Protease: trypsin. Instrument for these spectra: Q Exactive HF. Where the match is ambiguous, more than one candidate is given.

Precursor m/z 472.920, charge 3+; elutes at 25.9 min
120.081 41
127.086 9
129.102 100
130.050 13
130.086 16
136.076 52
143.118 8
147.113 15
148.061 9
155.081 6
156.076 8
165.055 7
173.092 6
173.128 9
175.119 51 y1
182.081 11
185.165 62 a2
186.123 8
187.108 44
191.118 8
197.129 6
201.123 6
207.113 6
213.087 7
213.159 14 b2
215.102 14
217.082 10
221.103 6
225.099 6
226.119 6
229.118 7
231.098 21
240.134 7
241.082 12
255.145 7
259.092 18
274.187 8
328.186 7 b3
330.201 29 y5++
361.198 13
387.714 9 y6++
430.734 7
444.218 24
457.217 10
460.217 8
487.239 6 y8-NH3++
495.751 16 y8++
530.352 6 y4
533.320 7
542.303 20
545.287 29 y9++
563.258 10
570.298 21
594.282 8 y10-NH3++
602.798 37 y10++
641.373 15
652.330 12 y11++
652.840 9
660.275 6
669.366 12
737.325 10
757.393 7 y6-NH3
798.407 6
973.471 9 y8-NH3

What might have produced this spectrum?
{"LVDVSEDEKARR": "99%"}

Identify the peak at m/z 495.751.
mz=495.751; ion=y8++; description=the last 8 residues (SEDEKARR), charge 2+